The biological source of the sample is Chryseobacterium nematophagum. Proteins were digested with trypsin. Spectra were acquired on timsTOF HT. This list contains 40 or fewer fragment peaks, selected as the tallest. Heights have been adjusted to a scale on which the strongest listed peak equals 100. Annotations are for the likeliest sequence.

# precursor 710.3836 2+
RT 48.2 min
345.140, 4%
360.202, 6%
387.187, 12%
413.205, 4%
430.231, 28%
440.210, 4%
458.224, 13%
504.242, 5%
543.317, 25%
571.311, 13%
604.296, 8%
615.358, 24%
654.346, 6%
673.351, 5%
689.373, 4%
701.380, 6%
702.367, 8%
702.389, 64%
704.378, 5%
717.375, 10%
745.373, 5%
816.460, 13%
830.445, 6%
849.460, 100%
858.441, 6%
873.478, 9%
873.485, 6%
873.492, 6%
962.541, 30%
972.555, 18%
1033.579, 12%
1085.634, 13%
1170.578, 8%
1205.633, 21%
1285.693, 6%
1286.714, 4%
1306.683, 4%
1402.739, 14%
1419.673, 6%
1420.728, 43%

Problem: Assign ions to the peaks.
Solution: 360.202: y3; 615.358: y6; 702.389: y7; 849.460: y8; 962.541: y9; 1033.579: y10; 1205.633: y12; 1306.683: y13; 387.187: b4; 458.224: b5; 571.311: b6; 440.210: b5-H2O; 858.441: b9-H2O; 430.231: a5; 543.317: a6; 701.380: p-H2O^2+; 345.140: internal-TGDA

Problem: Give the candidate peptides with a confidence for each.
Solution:
1. LTGDALFSAIAANR: very high

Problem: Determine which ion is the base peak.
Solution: At m/z 849.460: y8, corresponding to the last 8 residues (FSAIAANR), charge 1+.

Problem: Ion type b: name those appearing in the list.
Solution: b4, b5 and b6.

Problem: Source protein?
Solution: Uncharacterized protein (D1631_13705, A0A3M7TH71), residues 51 to 64 (other genes whose proteins hold it: 1).